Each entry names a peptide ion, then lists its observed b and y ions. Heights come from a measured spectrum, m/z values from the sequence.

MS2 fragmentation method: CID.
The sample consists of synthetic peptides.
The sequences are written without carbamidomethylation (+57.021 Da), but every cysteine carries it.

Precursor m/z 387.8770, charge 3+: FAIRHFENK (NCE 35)
131.081 1 y2^2+
147.113 3 y1
219.113 13 b2
244.653 1 b4^2+
261.156 13 y2
269.137 6 y4^2+
313.182 13 b5^2+
332.197 1 b3
337.666 3 y5^2+
390.198 1 y3
415.717 11 y6^2+
451.238 19 b7^2+
472.259 100 y7^2+
488.298 2 b4
507.778 63 y8^2+
508.259 45 b8^2+
537.267 11 y4
625.357 7 b5
674.326 1 y5
772.425 1 b6
901.468 1 b7

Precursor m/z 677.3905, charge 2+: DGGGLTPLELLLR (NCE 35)
230.077 1 b3
287.099 5 b4
288.203 5 y2
400.183 22 b5
401.287 7 y3
427.279 1 y7^2+
477.803 2 y8^2+
501.230 33 b6
514.371 6 y4
562.856 1 y10^2+
591.366 3 y11^2+
598.283 1 b7
619.877 2 y12^2+
643.414 3 y5
711.367 1 b8
756.498 1 y6
840.410 3 b9
853.551 100 y7
953.494 4 b10
954.598 88 y8
1066.578 5 b11
1067.682 7 y9
1124.704 2 y10
1179.662 4 b12
1181.725 1 y11

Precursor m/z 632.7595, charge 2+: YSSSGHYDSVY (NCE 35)
182.081 11 y1
251.103 5 b2
281.150 6 y2
310.127 2 b6^2+
338.135 1 b3
368.182 2 y3
392.169 1 y6^2+
425.167 1 b4
449.172 2 b8^2+
464.196 1 y8^2+
482.188 1 b5
483.209 3 y4
492.688 2 b9^2+
507.712 2 y9^2+
542.223 37 b10^2+
551.228 2 y10^2+
619.247 4 b6
646.272 1 y5
782.310 4 b7
783.331 2 y6
840.352 3 y7
897.337 11 b8
927.384 4 y8
984.369 15 b9
1014.416 17 y9
1083.438 100 b10
1101.448 2 y10

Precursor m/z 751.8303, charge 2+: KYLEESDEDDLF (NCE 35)
279.170 4 y2
292.166 1 b2
375.687 1 b6^2+
394.197 1 y3
405.250 6 b3
433.201 1 b7^2+
497.722 1 b8^2+
509.224 1 y4
534.292 13 b4
555.235 1 b9^2+
612.749 39 b10^2+
638.267 2 y5
663.335 16 b5
669.291 100 b11^2+
750.367 1 b6
840.326 7 y7
865.394 5 b7
969.368 6 y8
994.436 8 b8
1098.411 5 y9
1109.463 5 b9
1211.495 2 y10
1224.490 43 b10
1337.574 27 b11
1374.558 1 y11

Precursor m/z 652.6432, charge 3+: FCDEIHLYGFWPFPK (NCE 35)
244.166 4 y2
308.106 9 b2
337.687 1 y5^2+
391.234 2 y3
401.663 9 b6^2+
411.221 1 y6^2+
423.133 3 b3
439.732 1 y7^2+
458.205 6 b7^2+
488.287 9 y4
521.263 1 y8^2+
539.737 4 b8^2+
552.176 4 b4
568.247 2 b9^2+
577.805 2 y9^2+
646.335 6 y10^2+
665.260 1 b5
674.366 7 y5
702.877 11 y11^2+
734.821 4 b11^2+
767.398 7 y12^2+
783.348 4 b12^2+
802.319 6 b6
821.434 4 y6
824.912 100 y13^2+
856.882 4 b13^2+
878.456 15 y7
904.927 34 y14^2+
905.408 34 b14^2+
915.403 2 b7
1041.519 13 y8
1078.466 1 b8
1135.488 1 b9
1154.603 5 y9
1282.556 2 b10
1291.662 1 y10
1468.635 1 b11
1565.688 1 b12

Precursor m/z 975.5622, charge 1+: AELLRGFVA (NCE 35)
314.171 6 b3
393.213 1 y4
427.255 3 b4
549.314 4 y5
583.356 33 b5
640.378 5 b6
662.398 3 y6
775.482 100 y7
787.446 16 b7
886.515 45 b8
904.525 44 y8

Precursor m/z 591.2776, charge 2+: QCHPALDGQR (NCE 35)
175.119 17 y1
289.096 7 b2
330.177 3 y6^2+
360.199 100 y3
378.704 9 y7^2+
411.682 12 b7^2+
426.155 42 b3
440.193 6 b8^2+
475.226 32 y4
504.222 14 b9^2+
527.248 67 y9^2+
756.400 61 y7
822.356 28 b7
893.459 59 y8
1007.436 51 b9
1053.489 6 y9

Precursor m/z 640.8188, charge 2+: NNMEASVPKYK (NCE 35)
229.093 20 b2
310.176 12 y2
317.700 1 y5^2+
360.134 20 b3
361.216 3 y6^2+
396.734 1 y7^2+
438.271 4 y3
461.256 3 y8^2+
486.234 2 b9^2+
489.176 13 b4
526.776 14 y9^2+
535.324 100 y4
560.213 7 b5
567.766 3 b10^2+
583.797 14 y10^2+
634.392 11 y5
647.245 1 b6
721.424 35 y6
746.314 7 b7
792.461 56 y7
843.367 1 b8
921.504 56 y8
971.461 5 b9
1052.544 27 y9
1134.525 10 b10
1166.587 1 y10

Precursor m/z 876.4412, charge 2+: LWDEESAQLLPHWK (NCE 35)
300.171 2 b2
333.192 9 y2
415.198 2 b3
461.269 1 y7^2+
470.251 8 y3
540.303 1 y9^2+
544.240 2 b4
567.304 100 y4
604.825 1 y10^2+
669.346 2 y11^2+
673.283 4 b5
680.388 21 y5
710.349 1 b12^2+
726.859 8 y12^2+
760.315 2 b6
793.472 14 y6
803.388 2 b13^2+
819.899 4 y13^2+
831.352 4 b7
921.531 8 y7
959.411 6 b8
992.568 8 y8
1072.495 22 b9
1079.600 16 y9
1185.579 38 b10
1208.642 7 y10
1282.631 1 b11
1337.685 3 y11
1419.690 7 b12
1452.712 8 y12
1605.770 3 b13
1638.791 1 y13

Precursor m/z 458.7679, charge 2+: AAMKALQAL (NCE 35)
132.102 5 y1
143.081 6 b2
203.139 47 y2
237.131 1 b5^2+
274.122 4 b3
322.211 2 y6^2+
331.198 33 y3
357.702 18 b7^2+
387.731 27 y7^2+
393.221 100 b8^2+
402.217 26 b4
423.249 4 y8^2+
444.282 11 y4
473.254 7 b5
515.319 10 y5
586.338 46 b6
643.414 18 y6
714.397 90 b7
774.454 31 y7
785.434 68 b8
845.491 1 y8

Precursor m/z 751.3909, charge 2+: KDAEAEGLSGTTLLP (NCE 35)
229.155 1 y2
244.129 1 b2
315.166 1 b3
342.239 1 y3
351.159 1 b7^2+
443.286 1 y4
444.209 2 b4
515.246 3 b5
530.251 1 b11^2+
544.334 1 y5
580.775 1 b12^2+
601.356 1 y6
637.317 15 b13^2+
644.289 5 b6
688.388 2 y7
693.859 100 b14^2+
701.310 3 b7
801.472 1 y8
814.394 7 b8
858.493 1 y9
901.426 2 b9
958.448 1 b10
987.536 1 y10
1058.573 1 y11
1059.495 2 b11
1160.543 1 b12
1187.615 1 y12
1258.652 6 y13
1273.627 9 b13
1373.679 1 y14
1386.711 11 b14

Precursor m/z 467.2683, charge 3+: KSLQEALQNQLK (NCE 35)
147.113 6 y1
165.113 1 b3^2+
194.631 1 y3^2+
216.134 1 b2
229.142 1 b4^2+
251.653 2 y4^2+
260.197 7 y2
293.663 7 b5^2+
315.682 20 y5^2+
329.182 29 b6^2+
329.218 29 b3
372.224 26 y6^2+
385.724 65 b7^2+
388.255 5 y3
407.743 6 y7^2+
449.753 35 b8^2+
457.277 8 b4
472.264 1 y8^2+
502.298 47 y4
506.775 5 b9^2+
536.293 2 y9^2+
570.804 12 b10^2+
586.320 21 b5
592.835 1 y10^2+
627.346 49 b11^2+
630.357 100 y5
636.351 3 y11^2+
657.357 69 b6
743.441 24 y6
770.441 14 b7
814.478 3 y7
898.499 1 b8
943.521 1 y8
1012.542 1 b9
1140.601 1 b10

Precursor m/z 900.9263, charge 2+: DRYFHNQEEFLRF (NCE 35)
272.135 1 b2
322.187 1 y2
417.188 1 b6^2+
435.199 2 b3
435.271 2 y3
481.217 1 b7^2+
545.739 2 b8^2+
582.267 9 b4
582.340 9 y4
610.260 6 b9^2+
610.296 6 y9^2+
683.794 6 b10^2+
683.831 6 y10^2+
711.382 8 y5
719.326 3 b5
740.336 2 b11^2+
765.362 2 y11^2+
818.387 11 b12^2+
833.369 2 b6
840.425 3 y6
843.413 100 y12^2+
961.427 2 b7
968.484 2 y7
1082.526 6 y8
1090.470 7 b8
1219.513 12 b9
1219.585 12 y9
1366.581 4 b10
1366.654 4 y10
1479.665 2 b11
1529.717 3 y11
1635.766 1 b12